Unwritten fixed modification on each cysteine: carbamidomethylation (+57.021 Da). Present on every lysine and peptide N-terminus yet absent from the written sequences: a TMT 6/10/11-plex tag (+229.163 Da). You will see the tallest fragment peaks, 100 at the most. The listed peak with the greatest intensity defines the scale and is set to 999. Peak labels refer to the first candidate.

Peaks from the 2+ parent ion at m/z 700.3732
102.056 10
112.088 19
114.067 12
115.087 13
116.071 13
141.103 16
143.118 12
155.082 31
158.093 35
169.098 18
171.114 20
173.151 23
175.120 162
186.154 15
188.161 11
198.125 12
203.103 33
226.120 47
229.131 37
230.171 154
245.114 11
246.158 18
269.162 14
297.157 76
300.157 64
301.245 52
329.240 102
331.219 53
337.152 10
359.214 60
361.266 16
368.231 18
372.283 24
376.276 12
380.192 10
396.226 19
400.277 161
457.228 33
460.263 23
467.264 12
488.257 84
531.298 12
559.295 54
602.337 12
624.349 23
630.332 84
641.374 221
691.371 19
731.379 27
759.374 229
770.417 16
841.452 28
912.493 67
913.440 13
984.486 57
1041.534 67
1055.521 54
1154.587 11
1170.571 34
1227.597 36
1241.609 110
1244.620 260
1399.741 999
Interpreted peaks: 175.12 (y1), 246.16 (y2), 641.37 (y7), 770.42 (y8), 841.45 (y9), 912.49 (y10), 1041.53 (y11), 359.21 (b1), 488.26 (b2), 559.30 (b3), 630.33 (b4), 759.37 (b5), 913.44 (b7), 984.49 (b8), 1055.52 (b9), 1154.59 (b10), 158.09 (y1-NH3), 229.13 (y2-NH3), 624.35 (y7-NH3), 331.22 (a1), 460.26 (a2), 531.30 (a3), 602.34 (a4), 731.38 (a5), 691.37 (p-H2O 2+), 1399.74 (p), 226.12 (internal PGA), 297.16 (internal PGAA), 396.23 (internal PGAAV), 467.26 (internal PGAAVA), 102.06 (immonium E), 112.09 (immonium R-NH3), 230.17 (cleaved tag)
Ranked matches:
* EEAAEPGAAVAR (confidence 99%)
Modified residues: only the fixed ones
Elemental formula: C56[13C]4H99N16[15N]O21
Theoretical neutral mass: 1398.7306 Da
Cleavages seen: 10 of 11
Source protein: Large ribosomal RNA subunit accumulation protein YceD (H16_A2572, Q0K8L6)
Location: 61-72
Residues whose order the peaks leave open: P6-G7

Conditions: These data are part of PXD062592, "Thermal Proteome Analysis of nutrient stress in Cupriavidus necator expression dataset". Origin (species): Cupriavidus necator H16. Experimental condition: strain: H16; material: cells. Proteins were digested with trypsin. Measurements were performed with Q Exactive as the instrument. Fragment peaks have been charge-reduced to 1+ wherever their charge could be determined.